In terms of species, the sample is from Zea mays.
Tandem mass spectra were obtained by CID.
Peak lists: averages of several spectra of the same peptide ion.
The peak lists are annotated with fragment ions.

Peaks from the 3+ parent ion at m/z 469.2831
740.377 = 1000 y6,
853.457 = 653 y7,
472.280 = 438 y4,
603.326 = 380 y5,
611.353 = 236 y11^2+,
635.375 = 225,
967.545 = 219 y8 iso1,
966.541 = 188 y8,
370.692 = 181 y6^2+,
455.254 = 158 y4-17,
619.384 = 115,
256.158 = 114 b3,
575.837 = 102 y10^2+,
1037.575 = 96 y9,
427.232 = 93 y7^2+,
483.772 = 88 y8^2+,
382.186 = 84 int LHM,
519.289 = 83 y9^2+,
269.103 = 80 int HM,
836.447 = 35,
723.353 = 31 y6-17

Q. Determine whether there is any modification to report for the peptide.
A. No reportable modification.

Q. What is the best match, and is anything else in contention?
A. ALALAILHMPSLR, 99%

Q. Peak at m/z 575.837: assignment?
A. At m/z 575.837: y10^2+, corresponding to the last 10 residues (LAILHMPSLR), charge 2+.

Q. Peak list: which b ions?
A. b3.

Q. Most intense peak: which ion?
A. The annotation at m/z 740.377 is y6, which stands for the last 6 residues (HMPSLR), charge 1+.